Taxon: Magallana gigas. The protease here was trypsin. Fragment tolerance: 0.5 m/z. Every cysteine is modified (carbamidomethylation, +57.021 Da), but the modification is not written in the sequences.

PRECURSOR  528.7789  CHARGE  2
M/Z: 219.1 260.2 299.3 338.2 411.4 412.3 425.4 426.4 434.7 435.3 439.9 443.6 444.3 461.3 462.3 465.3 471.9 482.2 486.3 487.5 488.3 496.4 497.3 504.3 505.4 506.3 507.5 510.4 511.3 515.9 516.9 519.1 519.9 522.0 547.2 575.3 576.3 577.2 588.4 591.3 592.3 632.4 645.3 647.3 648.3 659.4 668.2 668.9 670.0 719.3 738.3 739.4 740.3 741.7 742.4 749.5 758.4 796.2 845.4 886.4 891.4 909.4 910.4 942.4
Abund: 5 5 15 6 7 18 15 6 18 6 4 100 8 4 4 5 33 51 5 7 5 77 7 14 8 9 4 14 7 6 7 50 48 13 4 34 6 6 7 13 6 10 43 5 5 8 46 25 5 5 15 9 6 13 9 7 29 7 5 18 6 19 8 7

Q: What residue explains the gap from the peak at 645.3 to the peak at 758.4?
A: The spacing comes out at 113.1. That corresponds to leucine or isoleucine (L/I), residue mass 113.1.

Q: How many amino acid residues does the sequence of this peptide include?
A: 9 residues long.

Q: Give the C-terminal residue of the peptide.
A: Arginine (R)

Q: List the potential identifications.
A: AVQLYGSYR
Certainty: 99%

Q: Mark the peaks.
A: y2 338.2, y4 482.2, y5 645.3, y6 758.4, y7 886.4, y7++ 443.6, b3 299.3, b4 412.3, b5 575.3, b6 632.4, b7 719.3, y4-NH3 465.3, y7-H2O++ 434.7, b5 isotope 576.3